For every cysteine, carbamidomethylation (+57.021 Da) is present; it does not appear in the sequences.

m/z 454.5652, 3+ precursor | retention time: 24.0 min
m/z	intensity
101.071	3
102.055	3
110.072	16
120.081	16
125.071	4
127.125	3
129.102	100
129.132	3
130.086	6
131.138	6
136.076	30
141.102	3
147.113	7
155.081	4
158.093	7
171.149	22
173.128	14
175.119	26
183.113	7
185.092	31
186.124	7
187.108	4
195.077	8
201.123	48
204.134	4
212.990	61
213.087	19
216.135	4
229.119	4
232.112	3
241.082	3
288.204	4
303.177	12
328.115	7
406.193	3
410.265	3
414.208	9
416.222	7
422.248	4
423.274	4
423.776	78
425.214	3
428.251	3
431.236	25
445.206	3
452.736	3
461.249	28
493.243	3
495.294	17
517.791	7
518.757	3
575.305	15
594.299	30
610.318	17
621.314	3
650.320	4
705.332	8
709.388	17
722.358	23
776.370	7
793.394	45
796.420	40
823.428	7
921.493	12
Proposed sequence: DPDIKAQYQQR
How sure: 99%
Modified residues: none
Formula: C58H92N18O20
Theoretical neutral mass: 1360.6735 Da
Mass error: +0.2 ppm
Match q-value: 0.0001
Protein match: Importin subunit beta-1 (KPNB1, Q14974)
Location: 69-79
Taxon: Homo sapiens
Observed mass: 1360.674 Da
Order not shown by the fragments: none
Ion assignments: y6 = 793.394, a2 = 185.092, y4 = 594.299, imm(Y) = 136.076, y7++ = 461.249, y1 = 175.119, y3 = 431.236, y5 = 722.358, b2 = 213.087, y9++ = 575.305, y7 = 921.493, y2 = 303.177, y3-NH3 = 414.208, y5-NH3 = 705.332, b2-H2O = 195.077, y10+++ = 416.222, b3 = 328.115, y8++ = 517.791, y1-NH3 = 158.093, y6-NH3 = 776.370, y7-NH3++ = 452.736, imm(Q) = 101.071, internal DIKA = 428.251
Likely also present: LSVDYGKK, charge 2, m/z 455.26; its peaks: y1 = 147.113, b2 = 201.123, y4 = 495.294, y5 = 610.318, y6 = 709.388, y7 = 796.420

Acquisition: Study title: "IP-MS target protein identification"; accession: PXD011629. Recorded for this sample: material: SDS-PAGE gel band of immunoprecipitate; treatment: immunoprecipitation with monoclonal antibody; extract: antibody pull-down, in-gel digest. Digestion: trypsin. The data were collected using HCD fragmentation.